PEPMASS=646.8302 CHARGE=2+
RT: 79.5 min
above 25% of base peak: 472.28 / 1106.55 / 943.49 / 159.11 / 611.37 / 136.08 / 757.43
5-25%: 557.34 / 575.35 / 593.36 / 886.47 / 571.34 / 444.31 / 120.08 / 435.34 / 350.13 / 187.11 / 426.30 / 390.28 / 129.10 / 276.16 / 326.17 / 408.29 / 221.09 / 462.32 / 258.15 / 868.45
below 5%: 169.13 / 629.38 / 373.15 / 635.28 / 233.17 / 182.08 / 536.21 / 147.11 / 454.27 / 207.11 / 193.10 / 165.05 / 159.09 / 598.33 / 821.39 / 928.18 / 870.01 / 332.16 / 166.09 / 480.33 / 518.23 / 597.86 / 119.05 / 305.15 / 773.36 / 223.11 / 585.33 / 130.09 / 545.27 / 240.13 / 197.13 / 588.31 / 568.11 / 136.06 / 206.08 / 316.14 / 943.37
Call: SVYGEWVPVEK - almost certain, 99%
Calculated monoisotopic mass: 1291.6449 Da
Precursor mass error: +0.8 ppm
Intensity explained: 68%
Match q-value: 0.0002
From protein: Protein SON (SON, P18583)
Species: Homo sapiens
Fragment ions: y(1)-H2O at 129.10 | y(1)-NH3 at 130.09 | immonium Y at 136.08 | y(1) at 147.11 | immonium W at 159.09 | a(2) at 159.11 | internal VP-CO at 169.13 | b(2) at 187.11 | internal YG-CO at 193.10 | internal VP at 197.13 | internal YG at 221.09 | y(2)-H2O at 258.15 | y(2) at 276.16 | internal PVE at 326.17 | b(3)-H2O at 332.16 | internal YGE at 350.13 | internal GEW at 373.15 | y(4)-H2O at 454.27 | y(4) at 472.28 | b(5)-H2O at 518.23 | internal YGEW at 536.21 | y(5) at 571.34 | y(6) at 757.43 | b(7) at 821.39 | y(7)-H2O at 868.45 | y(7) at 886.47 | y(8) at 943.49 | y(9) at 1106.55

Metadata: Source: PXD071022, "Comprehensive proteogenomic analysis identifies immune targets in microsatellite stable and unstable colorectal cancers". Source species: Homo sapiens. Recorded for this sample: material: primary tumor tissue (colon); clinical group: colorectal adenocarcinoma; extract: HLA class I peptides (W6/32 immunoprecipitation). The peptides were analyzed without enzymatic digestion. The instrument in this experiment was Orbitrap Ascend.